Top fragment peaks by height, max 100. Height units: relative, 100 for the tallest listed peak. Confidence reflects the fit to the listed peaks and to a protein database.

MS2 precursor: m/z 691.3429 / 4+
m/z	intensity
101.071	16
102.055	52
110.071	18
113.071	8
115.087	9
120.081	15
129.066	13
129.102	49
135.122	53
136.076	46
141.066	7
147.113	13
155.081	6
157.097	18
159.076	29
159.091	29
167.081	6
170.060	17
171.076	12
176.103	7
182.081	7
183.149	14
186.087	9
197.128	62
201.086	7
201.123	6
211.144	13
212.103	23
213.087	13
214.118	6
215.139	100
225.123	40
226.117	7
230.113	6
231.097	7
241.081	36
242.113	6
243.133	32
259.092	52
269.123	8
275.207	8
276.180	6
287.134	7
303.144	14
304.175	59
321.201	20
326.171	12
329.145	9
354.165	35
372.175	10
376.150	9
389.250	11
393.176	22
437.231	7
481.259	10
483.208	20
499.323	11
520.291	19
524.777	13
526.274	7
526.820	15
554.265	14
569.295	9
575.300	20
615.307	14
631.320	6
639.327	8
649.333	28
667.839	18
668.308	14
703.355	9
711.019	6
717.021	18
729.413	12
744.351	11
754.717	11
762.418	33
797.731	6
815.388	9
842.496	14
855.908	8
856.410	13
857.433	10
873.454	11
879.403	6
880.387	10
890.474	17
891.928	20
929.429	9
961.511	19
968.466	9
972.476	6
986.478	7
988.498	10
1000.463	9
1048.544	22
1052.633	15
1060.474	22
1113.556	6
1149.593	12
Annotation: 147.113 is y1 | 275.207 is y2 | 389.250 is y3 | 520.291 is y4 | 649.333 is y5 | 762.418 is y6 | 890.474 is y7 | 961.511 is y8 | 481.259 is y8²⁺ | 1048.544 is y9 | 524.777 is y9²⁺ | 1149.593 is y10 | 575.300 is y10²⁺ | 639.327 is y12²⁺ | 667.839 is y13²⁺ | 703.355 is y14²⁺ | 717.021 is y20³⁺ | 754.717 is y21³⁺ | 797.731 is y22³⁺ | 243.133 is b2 | 372.175 is b3 | 986.478 is b8 | 129.102 is y1-H2O | 631.320 is y5-H2O | 873.454 is y7-NH3 | 437.231 is y7-NH3²⁺ | 225.123 is b2-H2O | 354.165 is b3-H2O | 483.208 is b4-H2O | 968.466 is b8-H2O | 102.055 is a1 | 215.139 is a2 | 186.087 is int(AGG) | 212.103 is int(GAT-H2O) | 230.113 is int(GAT) | 269.123 is int(SAQ-H2O) | 287.134 is int(SAQ) | 101.071 is immonium Q
Sequence: ELEEISERLEEAGGATSAQIEMNKK [confident]
Modified residues: none
Elemental formula: C114H192N32O45S
Calculated mass: 2761.3440 Da
Cleavages seen: 18 of 24
Observed mass: 2761.342 Da
Residues the ladder does not order: E1-L2, S6-R8, L9-E11, G14-A15

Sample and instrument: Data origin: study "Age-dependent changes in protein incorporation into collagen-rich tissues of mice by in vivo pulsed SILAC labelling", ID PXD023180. The analysed material came from Mus musculus. Sample details: treatment: pulsed SILAC heavy lysine diet. enzyme=trypsin. These are HCD spectra.